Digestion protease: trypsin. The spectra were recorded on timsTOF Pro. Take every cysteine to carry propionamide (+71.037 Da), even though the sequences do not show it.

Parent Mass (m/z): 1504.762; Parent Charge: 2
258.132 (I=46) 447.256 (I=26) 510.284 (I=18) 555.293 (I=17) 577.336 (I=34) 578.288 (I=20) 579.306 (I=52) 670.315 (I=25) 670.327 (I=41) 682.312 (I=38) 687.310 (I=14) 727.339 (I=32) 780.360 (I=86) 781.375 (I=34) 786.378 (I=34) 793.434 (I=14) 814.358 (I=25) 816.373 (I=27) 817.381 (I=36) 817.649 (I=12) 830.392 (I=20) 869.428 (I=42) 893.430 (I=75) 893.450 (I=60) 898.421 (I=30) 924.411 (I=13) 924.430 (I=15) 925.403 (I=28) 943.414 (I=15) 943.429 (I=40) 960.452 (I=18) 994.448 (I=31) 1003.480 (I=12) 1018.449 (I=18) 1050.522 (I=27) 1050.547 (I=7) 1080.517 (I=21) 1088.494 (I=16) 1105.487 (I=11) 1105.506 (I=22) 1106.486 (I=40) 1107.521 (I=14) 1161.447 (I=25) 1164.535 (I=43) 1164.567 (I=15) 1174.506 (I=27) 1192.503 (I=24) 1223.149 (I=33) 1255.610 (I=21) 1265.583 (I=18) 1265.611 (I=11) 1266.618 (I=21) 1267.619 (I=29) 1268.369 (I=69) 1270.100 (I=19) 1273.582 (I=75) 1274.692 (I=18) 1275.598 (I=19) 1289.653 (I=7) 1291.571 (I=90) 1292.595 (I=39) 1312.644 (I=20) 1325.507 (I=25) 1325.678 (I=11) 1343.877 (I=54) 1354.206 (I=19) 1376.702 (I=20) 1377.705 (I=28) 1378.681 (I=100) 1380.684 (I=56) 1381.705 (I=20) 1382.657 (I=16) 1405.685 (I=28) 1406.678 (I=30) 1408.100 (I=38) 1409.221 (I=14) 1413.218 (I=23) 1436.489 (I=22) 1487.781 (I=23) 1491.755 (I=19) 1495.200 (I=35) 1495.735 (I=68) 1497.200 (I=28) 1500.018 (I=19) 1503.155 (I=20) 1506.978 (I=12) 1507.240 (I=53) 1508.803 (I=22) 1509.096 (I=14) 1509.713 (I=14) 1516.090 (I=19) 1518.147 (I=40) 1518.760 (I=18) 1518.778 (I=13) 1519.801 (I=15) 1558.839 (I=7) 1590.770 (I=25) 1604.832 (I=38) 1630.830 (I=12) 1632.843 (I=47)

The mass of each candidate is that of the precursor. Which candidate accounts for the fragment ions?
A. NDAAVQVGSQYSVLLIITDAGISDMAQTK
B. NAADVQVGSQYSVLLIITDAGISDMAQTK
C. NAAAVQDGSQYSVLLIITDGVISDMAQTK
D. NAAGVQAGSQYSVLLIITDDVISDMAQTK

C - NAAAVQDGSQYSVLLIITDGVISDMAQTK. b and y ion matches: 4 for A, 5 for B, 18 for C and 6 for D.

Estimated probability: 0.99
Identified fragments: 447.256: y4 | 555.293: b6 | 578.288: y5 | 670.315: b7 | 727.339: b8 | 780.360: y7 | 814.358: b9 | 893.430: y8 | 924.411: b10-18 | 925.403: b10-17 | 1105.487: b11 | 1164.567: y11 | 1174.506: b12-18 | 1192.503: b12 | 1265.611: y12 | 1273.582: b13-18 | 1291.571: b13 | 1376.702: y26^2+ | 1378.681: y13 | 1491.755: y14 | 1495.735: precursor-18^2+ | 1604.832: y15 | 1630.830: b16